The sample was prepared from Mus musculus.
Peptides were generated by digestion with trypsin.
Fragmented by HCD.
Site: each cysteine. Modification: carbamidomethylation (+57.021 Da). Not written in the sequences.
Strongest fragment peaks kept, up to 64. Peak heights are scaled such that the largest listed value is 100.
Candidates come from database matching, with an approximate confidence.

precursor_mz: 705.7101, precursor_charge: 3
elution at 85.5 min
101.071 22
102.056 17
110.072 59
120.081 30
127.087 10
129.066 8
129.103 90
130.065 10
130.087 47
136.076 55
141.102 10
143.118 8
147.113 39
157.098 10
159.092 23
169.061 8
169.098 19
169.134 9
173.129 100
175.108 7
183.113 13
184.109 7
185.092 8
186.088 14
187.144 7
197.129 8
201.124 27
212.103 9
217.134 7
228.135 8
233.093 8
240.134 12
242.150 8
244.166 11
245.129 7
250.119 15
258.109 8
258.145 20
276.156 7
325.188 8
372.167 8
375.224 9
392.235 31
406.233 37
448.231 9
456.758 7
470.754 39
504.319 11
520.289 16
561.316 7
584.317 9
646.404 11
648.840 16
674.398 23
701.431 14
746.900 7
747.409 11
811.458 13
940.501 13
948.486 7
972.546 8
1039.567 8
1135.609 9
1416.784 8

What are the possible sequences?
YQRLLHEVQELTTEVEK 0.99

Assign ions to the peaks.
101.071 is imm(Q), 102.056 is imm(E), 110.072 is imm(H), 129.103 is y1-H2O, 130.087 is y1-NH3, 136.076 is imm(Y), 147.113 is y1, 258.145 is y2-H2O, 276.156 is y2, 375.224 is y3, 406.233 is b6++, 448.231 is b3, 470.754 is b7++, 520.289 is b8++, 561.316 is b4, 584.317 is b9++, 646.404 is a5, 648.840 is b10++, 674.398 is b5, 746.900 is b12-H2O++, 811.458 is b6, 940.501 is b7, 948.486 is y8, 1039.567 is b8

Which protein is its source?
Dynactin subunit 2 (Dctn2, Q99KJ8), residues 103 to 119.

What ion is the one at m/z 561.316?
Ion b4 is the peak at m/z 561.316: the first 4 residues (YQRL), charge 1+.